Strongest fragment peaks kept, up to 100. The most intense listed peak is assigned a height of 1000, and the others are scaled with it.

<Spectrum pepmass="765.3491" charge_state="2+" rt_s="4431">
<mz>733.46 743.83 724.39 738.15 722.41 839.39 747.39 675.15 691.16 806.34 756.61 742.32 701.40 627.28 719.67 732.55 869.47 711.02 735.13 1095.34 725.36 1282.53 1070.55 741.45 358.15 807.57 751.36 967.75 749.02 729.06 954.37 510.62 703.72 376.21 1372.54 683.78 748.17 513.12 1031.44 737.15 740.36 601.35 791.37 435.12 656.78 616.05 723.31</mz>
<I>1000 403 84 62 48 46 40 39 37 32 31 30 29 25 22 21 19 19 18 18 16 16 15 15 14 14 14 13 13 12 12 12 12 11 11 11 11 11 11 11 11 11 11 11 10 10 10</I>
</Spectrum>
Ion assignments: {"724.39": "y5", "839.39": "y6", "691.16": "b4", "806.34": "b5", "725.36": "y5 isotope"}
Match: (tmt)-QAM(ox)DDC(cam)EFLR
Confidence in the match: 0.90
Next best: -
Modified residues: a TMT 6/10/11-plex tag on the N-terminus, oxidation on M3 and carbamidomethylation on C6
Formula: C60[13C]4H101N16[15N]O22S2
Error: -1.1 ppm
Share of listed intensity explained: 9%
Cleavages seen: 2 of 9
From protein: Huntingtin-interacting protein 1 (Hip1, Q8VD75)
Location: 425-434

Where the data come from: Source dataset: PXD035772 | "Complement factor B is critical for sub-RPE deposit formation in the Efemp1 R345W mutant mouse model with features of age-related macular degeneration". Derived from Mus musculus. Protease: trypsin. Measured on Orbitrap Fusion Lumos (CID). Fragments were measured at unit resolution, so match them within 0.5 m/z.